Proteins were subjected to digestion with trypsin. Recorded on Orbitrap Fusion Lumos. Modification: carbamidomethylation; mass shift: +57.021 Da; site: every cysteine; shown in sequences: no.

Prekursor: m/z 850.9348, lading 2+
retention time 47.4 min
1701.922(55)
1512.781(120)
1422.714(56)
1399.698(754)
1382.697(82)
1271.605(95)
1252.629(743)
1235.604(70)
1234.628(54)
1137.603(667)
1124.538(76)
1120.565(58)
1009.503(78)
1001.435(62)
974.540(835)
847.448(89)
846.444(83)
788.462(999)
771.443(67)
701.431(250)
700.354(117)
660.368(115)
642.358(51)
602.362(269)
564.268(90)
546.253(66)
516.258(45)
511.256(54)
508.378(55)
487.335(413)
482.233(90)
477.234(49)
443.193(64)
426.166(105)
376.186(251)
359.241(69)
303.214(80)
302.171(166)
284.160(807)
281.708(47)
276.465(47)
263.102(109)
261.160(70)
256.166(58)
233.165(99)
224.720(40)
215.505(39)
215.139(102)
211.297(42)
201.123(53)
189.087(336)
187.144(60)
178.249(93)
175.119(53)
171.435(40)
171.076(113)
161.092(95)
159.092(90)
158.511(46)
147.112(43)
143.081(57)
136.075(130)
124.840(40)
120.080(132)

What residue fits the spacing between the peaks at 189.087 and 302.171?
Gap: 113.084 | Match: leucine or isoleucine (L/I) | Residue mass: 113.084

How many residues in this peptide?
Number of residues: 14.

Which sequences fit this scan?
STIFDYWSVDAIRK
Confidence: firm

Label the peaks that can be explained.
mz,ion
120.08,immonium F
136.08,immonium Y
147.11,y1
159.09,immonium W
161.09,a2
171.08,b2-H2O
187.14,TI-CO internal
189.09,b2
215.14,TI internal
233.17,IF-CO internal
261.16,IF internal
263.10,FD internal
284.16,b3-H2O
302.17,b3
303.21,y2
376.19,IFD internal
426.17,FDY internal
477.23,TIFD internal
487.34,y4
546.25,b5-H2O
564.27,b5
602.36,y5
700.35,y11^2+
701.43,y6
771.44,y7-NH3
788.46,y7
974.54,y8
1137.60,y9
1234.63,y10-H2O
1235.60,y10-NH3
1252.63,y10
1399.70,y11
1512.78,y12

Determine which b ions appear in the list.
b2, b3 and b5.

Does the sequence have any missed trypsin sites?
Count: 1. Location: after R13.

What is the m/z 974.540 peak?
Ion: y8. m/z: 974.540. Corresponds to the last 8 residues (WSVDAIRK), charge 1+.

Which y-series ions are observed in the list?
y1, y2, y4, y5, y6, y7, y8, y9, y10, y11 and y12.